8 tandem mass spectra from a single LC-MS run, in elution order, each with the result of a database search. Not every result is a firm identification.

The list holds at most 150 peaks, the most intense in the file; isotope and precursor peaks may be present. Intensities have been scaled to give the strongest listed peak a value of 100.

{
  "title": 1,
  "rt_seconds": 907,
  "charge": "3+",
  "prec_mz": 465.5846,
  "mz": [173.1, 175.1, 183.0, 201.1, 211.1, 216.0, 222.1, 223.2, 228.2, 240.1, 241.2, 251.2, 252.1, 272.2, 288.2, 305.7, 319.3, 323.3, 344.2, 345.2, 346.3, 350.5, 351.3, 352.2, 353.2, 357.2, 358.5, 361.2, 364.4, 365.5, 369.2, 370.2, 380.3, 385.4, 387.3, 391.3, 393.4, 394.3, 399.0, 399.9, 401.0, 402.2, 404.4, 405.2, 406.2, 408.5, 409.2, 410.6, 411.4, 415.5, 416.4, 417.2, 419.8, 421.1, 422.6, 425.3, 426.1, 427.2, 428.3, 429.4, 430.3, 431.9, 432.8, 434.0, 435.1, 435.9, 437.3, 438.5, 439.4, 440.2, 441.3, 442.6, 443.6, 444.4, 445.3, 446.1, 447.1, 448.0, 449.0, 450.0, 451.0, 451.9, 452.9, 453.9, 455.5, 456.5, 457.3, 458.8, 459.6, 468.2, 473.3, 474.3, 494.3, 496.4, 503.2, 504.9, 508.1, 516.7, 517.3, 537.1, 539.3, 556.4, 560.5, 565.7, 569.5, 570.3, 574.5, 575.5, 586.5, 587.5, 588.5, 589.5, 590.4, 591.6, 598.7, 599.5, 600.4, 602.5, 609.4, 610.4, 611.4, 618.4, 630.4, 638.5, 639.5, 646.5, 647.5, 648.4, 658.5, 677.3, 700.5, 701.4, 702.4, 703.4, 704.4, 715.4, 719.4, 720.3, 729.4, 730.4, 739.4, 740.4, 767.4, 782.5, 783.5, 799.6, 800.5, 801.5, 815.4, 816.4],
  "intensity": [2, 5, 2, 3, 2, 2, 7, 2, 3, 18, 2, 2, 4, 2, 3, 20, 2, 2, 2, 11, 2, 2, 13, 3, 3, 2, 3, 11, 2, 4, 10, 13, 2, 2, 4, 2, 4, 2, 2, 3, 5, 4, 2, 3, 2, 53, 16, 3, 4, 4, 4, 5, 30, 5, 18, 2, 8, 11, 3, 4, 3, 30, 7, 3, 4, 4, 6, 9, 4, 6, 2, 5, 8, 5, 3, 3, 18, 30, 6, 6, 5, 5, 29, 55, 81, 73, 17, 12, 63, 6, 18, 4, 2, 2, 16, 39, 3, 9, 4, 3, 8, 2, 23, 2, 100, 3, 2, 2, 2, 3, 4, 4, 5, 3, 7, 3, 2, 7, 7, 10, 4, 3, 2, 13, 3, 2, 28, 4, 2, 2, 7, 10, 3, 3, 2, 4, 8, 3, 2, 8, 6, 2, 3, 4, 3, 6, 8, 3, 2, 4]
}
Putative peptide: EKEVAVEHQGLR
Assignment confidence: 99%
Monoisotopic mass: 1393.7314 Da
Intensity explained: 35%
Bond coverage: 9 of 11
Ions assigned:
288.2 → y2+
345.2 → y3+
473.3 → y4+
610.4 → y5+
305.7 → y5++
739.4 → y6+
419.8 → y7++
455.5 → y8++
504.9 → y9++
569.5 → y10++
560.5 → y10-H2O++
240.1 → b2-H2O+
369.2 → b3-H2O+
452.9 → b8-H2O++
459.6 → precursor-H2O+++
474.3 → y4+ isotope
611.4 → y5+ isotope
740.4 → y6+ isotope

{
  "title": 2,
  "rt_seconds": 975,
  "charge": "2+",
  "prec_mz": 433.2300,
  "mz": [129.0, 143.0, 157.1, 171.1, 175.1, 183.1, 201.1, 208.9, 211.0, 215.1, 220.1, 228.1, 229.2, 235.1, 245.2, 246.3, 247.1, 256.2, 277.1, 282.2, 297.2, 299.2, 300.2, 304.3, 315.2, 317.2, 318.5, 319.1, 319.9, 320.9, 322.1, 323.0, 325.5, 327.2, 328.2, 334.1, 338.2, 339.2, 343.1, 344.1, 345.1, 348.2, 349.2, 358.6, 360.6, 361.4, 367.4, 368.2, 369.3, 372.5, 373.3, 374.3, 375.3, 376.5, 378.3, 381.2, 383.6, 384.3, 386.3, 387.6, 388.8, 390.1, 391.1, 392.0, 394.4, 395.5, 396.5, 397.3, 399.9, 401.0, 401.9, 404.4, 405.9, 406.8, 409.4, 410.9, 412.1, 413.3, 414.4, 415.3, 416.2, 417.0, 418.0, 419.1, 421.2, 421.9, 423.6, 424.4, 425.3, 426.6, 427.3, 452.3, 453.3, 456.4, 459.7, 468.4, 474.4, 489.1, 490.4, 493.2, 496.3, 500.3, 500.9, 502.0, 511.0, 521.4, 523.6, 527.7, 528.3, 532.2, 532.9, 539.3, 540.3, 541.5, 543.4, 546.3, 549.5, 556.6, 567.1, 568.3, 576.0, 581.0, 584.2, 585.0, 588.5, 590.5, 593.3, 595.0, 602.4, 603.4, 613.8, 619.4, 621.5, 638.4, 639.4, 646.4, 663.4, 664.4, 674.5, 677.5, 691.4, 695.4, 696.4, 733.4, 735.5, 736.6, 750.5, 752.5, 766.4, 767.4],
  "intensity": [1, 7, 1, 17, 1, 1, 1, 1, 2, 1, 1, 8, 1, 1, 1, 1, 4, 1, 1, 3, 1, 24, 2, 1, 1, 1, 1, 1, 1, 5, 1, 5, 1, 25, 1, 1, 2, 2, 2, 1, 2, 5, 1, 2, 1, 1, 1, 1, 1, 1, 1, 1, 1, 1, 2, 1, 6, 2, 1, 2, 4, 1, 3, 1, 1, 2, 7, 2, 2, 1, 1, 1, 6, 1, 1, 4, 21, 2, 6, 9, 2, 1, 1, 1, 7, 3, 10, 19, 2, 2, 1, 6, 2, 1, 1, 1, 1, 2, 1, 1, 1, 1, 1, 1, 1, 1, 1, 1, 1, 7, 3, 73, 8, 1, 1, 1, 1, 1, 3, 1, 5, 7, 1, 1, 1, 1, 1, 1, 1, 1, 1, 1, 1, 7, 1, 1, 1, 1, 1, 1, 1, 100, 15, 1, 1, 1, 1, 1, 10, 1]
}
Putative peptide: VAGVSNYR
Assignment confidence: 99%
Monoisotopic mass: 864.4454 Da
Intensity explained: 58%
Bond coverage: 6 of 7
Ions assigned:
338.2 → y2+
452.3 → y3+
539.3 → y4+
638.4 → y5+
695.4 → y6+
348.2 → y6++
766.4 → y7+
171.1 → b2+
228.1 → b3+
327.2 → b4+
414.4 → b5+
299.2 → a4+
424.4 → precursor-H2O++
453.3 → y3+ isotope
540.3 → y4+ isotope
639.4 → y5+ isotope
696.4 → y6+ isotope
767.4 → y7+ isotope

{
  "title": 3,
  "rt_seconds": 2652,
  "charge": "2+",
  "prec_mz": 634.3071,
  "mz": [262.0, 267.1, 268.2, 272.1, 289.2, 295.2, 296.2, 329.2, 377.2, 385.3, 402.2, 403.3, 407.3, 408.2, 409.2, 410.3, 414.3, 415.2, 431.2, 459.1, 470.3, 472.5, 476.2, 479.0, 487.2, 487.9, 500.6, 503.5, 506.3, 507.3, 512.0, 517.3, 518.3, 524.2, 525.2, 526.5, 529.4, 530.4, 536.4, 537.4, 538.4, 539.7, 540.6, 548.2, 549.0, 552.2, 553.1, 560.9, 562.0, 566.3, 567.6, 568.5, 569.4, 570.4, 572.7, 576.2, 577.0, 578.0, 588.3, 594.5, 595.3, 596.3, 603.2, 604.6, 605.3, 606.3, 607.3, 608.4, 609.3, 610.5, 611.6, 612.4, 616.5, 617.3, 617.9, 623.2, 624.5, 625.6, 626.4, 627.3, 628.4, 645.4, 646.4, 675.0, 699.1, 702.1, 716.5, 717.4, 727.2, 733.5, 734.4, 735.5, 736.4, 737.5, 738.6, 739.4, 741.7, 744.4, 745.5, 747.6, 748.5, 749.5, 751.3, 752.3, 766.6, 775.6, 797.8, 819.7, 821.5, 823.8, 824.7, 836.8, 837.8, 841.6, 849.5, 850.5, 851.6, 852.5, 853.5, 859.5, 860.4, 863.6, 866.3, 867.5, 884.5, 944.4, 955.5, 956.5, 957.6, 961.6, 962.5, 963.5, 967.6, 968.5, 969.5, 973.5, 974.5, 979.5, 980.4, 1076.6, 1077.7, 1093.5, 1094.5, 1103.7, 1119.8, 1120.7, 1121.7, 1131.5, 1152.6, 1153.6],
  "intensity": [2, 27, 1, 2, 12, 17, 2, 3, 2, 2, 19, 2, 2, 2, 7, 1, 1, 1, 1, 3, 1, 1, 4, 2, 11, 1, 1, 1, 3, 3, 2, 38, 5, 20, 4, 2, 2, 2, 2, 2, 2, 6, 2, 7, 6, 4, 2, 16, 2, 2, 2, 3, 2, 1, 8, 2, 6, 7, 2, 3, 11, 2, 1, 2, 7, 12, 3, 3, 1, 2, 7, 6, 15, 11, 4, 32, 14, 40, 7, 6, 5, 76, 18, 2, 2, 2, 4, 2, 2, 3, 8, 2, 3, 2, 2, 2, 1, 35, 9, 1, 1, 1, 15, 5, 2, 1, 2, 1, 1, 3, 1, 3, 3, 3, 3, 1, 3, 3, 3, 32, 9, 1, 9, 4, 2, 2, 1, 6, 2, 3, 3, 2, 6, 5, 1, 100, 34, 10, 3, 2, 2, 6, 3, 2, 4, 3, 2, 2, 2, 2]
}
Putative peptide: FFNDVQDLNR
Assignment confidence: 99%
Monoisotopic mass: 1266.5993 Da
Intensity explained: 67%
Bond coverage: 9 of 9
Ions assigned:
289.2 → y2+
402.2 → y3+
517.3 → y4+
645.4 → y5+
744.4 → y6+
859.5 → y7+
973.5 → y8+
487.2 → y8++
560.9 → y9++
295.2 → b2+
409.2 → b3+
524.2 → b4+
623.2 → b5+
751.3 → b6+
866.3 → b7+
979.5 → b8+
1093.5 → b9+
272.1 → y2-NH3+
506.3 → b4-H2O+
605.3 → b5-H2O+
606.3 → b5-NH3+
962.5 → b8-NH3+
1076.6 → b9-NH3+
267.1 → a2+
595.3 → a5+
625.6 → precursor-H2O++
403.3 → y3+ isotope
410.3 → b3+ isotope
518.3 → y4+ isotope
525.2 → b4+ isotope
607.3 → b5-NH3+ isotope
646.4 → y5+ isotope
745.5 → y6+ isotope
752.3 → b6+ isotope
860.4 → y7+ isotope
963.5 → b8-NH3+ isotope
974.5 → y8+ isotope
980.4 → b8+ isotope
1094.5 → b9+ isotope

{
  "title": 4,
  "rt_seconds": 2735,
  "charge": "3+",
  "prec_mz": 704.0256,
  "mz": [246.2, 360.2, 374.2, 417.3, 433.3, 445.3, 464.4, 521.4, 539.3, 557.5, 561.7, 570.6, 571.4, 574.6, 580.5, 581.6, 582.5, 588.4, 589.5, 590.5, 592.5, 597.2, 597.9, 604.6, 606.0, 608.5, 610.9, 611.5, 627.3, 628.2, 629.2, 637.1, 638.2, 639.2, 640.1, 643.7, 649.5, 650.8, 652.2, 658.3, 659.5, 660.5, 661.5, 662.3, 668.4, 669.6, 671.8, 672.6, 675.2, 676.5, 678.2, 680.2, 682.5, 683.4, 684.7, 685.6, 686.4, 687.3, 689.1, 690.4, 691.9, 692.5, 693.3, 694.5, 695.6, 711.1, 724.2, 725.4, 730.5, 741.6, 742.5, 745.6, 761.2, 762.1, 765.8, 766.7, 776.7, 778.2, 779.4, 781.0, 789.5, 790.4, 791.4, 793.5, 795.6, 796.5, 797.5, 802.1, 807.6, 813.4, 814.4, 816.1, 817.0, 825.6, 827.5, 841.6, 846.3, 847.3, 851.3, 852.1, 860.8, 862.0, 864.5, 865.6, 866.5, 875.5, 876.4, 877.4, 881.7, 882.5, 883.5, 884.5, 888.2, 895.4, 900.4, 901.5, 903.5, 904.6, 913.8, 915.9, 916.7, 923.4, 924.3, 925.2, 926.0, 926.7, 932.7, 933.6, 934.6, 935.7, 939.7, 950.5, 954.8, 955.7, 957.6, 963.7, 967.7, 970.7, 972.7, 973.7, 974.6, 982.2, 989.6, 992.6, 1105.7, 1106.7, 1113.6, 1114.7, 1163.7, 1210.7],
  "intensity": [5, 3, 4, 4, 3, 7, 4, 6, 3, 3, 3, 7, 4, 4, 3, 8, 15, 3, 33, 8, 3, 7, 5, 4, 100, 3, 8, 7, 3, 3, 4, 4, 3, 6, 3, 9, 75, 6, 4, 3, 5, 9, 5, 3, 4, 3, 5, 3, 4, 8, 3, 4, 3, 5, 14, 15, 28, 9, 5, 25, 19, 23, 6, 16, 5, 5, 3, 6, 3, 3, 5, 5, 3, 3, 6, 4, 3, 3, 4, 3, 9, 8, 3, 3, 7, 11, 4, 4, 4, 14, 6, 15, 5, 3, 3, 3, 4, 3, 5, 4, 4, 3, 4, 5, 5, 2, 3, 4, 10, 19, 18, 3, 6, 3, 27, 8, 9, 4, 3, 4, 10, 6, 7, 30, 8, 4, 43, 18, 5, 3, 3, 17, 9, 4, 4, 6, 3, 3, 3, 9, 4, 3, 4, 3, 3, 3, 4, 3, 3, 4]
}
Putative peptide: LATDNNLASPPLNVTSEEPK
Assignment confidence: 99%
Monoisotopic mass: 2109.0590 Da
Intensity explained: 35%
Bond coverage: 8 of 19
Ions assigned:
589.5 → y5+
690.4 → y6+
789.5 → y7+
903.5 → y8+
1113.6 → y10+
1210.7 → y11+
606.0 → y11++
649.5 → y12++
684.7 → y13++
742.5 → b7+
813.4 → b8+
900.4 → b9+
882.5 → b9-H2O+
925.2 → b18-H2O++
973.7 → b19-H2O++
590.5 → y5+ isotope
814.4 → b8+ isotope
901.5 → b9+ isotope
904.6 → y8+ isotope
1114.7 → y10+ isotope

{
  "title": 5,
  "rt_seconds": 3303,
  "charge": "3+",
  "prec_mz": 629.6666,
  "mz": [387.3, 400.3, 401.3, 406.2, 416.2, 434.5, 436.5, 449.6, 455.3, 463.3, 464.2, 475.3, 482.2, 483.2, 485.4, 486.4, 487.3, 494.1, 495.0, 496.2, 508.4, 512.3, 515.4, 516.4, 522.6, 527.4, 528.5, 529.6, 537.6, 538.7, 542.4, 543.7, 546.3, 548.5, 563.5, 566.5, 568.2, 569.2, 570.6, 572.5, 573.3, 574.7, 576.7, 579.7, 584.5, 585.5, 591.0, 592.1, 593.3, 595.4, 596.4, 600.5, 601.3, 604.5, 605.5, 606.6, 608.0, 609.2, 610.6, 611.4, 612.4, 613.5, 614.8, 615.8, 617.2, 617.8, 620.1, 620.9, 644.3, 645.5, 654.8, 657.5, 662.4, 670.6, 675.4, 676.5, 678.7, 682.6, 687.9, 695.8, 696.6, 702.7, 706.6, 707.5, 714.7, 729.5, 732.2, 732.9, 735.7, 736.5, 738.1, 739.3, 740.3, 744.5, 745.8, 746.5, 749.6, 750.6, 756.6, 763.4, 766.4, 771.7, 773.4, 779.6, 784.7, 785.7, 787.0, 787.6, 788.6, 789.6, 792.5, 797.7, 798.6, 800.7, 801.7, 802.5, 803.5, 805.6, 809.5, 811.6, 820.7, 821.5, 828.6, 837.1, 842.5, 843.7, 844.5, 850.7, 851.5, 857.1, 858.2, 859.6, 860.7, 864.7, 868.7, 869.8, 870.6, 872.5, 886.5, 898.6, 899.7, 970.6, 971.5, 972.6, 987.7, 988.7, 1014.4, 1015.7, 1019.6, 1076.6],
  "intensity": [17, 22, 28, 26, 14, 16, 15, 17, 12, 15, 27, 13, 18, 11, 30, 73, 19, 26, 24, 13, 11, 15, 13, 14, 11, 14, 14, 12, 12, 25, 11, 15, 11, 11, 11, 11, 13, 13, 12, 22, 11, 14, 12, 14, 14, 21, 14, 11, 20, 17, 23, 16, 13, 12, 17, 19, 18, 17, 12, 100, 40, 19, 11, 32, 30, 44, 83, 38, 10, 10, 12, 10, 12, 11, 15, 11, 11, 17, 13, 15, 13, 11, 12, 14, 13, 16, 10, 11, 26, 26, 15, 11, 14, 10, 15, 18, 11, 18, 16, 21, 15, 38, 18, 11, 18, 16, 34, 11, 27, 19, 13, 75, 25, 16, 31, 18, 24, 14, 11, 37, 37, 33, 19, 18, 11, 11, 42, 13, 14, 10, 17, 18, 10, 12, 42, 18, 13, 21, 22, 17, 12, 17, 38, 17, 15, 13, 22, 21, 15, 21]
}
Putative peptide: NAQQAIM(ox)VFGPVQAAVAR
Assignment confidence: 90%
Monoisotopic mass: 1885.9833 Da
Intensity explained: 9%
Bond coverage: 6 of 17
Ions assigned:
615.8 → y6+
811.6 → y8+
868.7 → y9+
1015.7 → y10+
773.4 → b7+
872.5 → b8+
1019.6 → b9+
1076.6 → b10+
821.5 → b16++
869.8 → y9+ isotope

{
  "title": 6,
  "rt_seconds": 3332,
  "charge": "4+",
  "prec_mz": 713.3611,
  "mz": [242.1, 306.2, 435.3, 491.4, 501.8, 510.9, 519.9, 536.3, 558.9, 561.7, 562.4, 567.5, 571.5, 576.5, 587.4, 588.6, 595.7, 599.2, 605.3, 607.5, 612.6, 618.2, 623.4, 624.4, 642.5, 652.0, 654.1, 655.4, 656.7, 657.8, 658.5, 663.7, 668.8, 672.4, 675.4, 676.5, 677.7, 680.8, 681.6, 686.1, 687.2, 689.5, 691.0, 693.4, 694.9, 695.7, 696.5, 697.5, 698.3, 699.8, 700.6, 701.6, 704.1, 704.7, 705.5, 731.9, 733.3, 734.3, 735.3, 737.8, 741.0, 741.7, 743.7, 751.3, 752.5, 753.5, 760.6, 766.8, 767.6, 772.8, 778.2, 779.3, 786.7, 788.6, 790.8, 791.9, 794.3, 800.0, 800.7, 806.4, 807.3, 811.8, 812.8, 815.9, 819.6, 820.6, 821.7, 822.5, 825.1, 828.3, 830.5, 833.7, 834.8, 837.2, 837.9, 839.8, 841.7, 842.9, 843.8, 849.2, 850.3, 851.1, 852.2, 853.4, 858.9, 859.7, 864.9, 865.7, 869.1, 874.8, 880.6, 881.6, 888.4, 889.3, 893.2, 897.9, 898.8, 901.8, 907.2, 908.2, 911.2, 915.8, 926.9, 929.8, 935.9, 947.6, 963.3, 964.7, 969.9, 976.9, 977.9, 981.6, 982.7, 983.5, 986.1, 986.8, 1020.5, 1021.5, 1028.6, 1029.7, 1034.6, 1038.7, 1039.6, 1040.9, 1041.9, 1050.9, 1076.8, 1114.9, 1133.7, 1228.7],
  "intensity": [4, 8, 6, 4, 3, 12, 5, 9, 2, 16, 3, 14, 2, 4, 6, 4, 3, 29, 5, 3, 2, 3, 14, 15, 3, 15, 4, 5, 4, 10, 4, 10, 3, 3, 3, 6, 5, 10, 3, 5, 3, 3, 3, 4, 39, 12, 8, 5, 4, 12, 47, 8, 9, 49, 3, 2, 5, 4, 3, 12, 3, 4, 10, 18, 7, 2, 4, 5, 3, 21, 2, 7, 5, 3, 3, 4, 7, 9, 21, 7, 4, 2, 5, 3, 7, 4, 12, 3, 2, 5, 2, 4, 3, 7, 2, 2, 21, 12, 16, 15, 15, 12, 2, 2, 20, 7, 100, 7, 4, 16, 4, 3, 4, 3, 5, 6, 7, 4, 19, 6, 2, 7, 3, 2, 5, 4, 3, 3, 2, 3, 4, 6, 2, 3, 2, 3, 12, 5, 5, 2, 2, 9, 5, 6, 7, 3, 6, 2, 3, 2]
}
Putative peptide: LQEQLSESIKPTMITIGTEQSTEMR
Assignment confidence: 99%
Monoisotopic mass: 2849.4151 Da
Intensity explained: 22%
Bond coverage: 9 of 24
Ions assigned:
306.2 → y2+
435.3 → y3+
536.3 → y4+
623.4 → y5+
751.3 → y6+
981.6 → y8+
1038.7 → y9+
1028.6 → b9+
743.7 → b13++
907.2 → b16++
1020.5 → y9-H2O+
841.7 → b15-H2O++
864.9 → y23-H2O+++ or y23-NH3+++
752.5 → y6+ isotope
982.7 → y8+ isotope
1029.7 → b9+ isotope
1039.6 → y9+ isotope

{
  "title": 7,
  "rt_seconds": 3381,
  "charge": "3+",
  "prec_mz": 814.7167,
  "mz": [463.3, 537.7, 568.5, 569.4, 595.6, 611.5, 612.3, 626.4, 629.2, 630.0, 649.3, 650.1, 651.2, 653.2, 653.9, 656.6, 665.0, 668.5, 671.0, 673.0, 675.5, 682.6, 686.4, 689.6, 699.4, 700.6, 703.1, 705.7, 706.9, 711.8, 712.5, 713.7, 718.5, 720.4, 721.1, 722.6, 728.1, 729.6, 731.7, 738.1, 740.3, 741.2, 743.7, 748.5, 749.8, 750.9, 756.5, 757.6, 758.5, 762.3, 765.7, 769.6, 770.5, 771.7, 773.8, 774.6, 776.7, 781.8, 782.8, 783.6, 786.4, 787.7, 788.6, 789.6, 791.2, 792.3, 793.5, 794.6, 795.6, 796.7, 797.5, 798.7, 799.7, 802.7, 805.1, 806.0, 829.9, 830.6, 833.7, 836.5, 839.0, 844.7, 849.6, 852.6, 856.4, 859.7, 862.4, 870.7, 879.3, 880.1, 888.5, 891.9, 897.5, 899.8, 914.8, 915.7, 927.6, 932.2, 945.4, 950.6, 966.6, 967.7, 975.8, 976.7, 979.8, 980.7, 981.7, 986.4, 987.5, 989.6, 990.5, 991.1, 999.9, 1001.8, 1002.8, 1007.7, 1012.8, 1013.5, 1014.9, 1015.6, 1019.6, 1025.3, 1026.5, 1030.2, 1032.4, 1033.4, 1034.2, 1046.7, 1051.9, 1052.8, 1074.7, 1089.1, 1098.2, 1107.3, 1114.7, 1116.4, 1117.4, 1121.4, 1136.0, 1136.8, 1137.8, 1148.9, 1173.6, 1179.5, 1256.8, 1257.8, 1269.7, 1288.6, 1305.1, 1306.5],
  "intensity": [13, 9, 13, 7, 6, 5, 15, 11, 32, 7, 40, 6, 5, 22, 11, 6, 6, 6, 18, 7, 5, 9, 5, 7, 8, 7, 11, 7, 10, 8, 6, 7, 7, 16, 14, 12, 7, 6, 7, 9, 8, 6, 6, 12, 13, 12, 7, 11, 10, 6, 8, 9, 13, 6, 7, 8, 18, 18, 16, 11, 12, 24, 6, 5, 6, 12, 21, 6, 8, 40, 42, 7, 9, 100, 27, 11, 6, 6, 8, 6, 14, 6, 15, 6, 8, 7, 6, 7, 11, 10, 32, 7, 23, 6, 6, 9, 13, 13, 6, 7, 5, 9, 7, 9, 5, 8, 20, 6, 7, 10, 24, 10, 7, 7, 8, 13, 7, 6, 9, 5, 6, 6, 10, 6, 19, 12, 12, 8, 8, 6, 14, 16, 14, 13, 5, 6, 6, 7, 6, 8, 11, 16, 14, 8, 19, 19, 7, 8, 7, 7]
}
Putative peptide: AENAGHYIAFVDM(ox)GTTVWSQTK
Assignment confidence: 99%
Monoisotopic mass: 2441.1322 Da
Intensity explained: 19%
Bond coverage: 13 of 21
Ions assigned:
463.3 → y4+
649.3 → y5+
748.5 → y6+
849.6 → y7+
950.6 → y8+
1007.7 → y9+
1269.7 → y11+
932.2 → y16++
856.4 → b8+
537.7 → b10++
1173.6 → b11+
1288.6 → b12+
797.5 → b15++
897.5 → b17++
1098.2 → b20++
1148.9 → b21++
888.5 → b17-H2O++
990.5 → b18++ or y9-NH3+
650.1 → y5+ isotope

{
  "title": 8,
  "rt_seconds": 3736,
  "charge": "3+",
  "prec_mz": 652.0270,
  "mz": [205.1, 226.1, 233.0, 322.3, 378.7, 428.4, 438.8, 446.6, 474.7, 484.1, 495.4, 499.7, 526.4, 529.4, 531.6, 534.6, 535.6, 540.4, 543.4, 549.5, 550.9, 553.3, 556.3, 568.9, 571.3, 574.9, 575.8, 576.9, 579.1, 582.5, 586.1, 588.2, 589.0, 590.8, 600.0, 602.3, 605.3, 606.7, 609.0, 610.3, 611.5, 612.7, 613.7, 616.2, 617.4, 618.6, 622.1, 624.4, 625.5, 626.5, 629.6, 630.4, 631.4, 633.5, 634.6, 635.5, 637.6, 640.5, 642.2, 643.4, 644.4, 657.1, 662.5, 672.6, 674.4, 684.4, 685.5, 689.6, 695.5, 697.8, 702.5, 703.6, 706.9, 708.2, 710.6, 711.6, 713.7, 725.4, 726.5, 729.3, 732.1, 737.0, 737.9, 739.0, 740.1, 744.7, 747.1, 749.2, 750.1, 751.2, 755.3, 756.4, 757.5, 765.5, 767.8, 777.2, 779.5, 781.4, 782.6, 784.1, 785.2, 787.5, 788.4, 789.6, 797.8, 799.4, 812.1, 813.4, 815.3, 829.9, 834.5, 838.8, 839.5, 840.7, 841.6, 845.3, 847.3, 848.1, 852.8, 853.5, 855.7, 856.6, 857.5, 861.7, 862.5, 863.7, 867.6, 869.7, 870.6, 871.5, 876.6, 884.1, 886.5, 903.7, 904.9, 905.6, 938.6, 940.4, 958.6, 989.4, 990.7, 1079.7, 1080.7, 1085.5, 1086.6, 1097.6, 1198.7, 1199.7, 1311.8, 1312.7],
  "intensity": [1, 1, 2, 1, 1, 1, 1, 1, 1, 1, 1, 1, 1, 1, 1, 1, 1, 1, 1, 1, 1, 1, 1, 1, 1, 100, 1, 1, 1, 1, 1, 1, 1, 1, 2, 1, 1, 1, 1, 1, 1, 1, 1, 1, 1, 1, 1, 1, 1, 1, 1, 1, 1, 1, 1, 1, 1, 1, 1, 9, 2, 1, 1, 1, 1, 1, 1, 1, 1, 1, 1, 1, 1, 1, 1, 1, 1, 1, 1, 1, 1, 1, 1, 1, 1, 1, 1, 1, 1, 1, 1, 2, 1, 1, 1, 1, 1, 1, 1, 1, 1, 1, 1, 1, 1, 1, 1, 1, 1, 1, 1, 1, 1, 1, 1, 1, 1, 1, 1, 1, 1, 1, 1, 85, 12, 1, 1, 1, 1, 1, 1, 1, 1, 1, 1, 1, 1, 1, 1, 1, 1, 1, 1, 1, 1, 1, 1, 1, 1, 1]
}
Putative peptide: TMPQAEALDKILPTLGQK
Assignment confidence: 60%
Ions assigned:
643.4 → y6+
756.4 → y7+
861.7 → y16++
574.9 → y16+++
600.0 → b11++
644.4 → y6+ isotope
757.5 → y7+ isotope

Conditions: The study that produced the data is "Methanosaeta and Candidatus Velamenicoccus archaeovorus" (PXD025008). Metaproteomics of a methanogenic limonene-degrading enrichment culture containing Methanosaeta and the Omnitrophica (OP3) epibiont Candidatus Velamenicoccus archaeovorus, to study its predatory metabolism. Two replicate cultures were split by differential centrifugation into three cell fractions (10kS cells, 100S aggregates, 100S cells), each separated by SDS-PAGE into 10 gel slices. Conditions of this sample: run type: fraction series; organism: Methanosaeta and Candidatus Velamenicoccus archaeovorus (enrichment culture); material: cells; medium: methanogenic medium with limonene as carbon source; fraction: gel slice 10. Proteins were digested with trypsin. MS2 spectra: CID, acquired on LTQ Orbitrap Velos. Expect fragment mass errors of up to 0.5 m/z.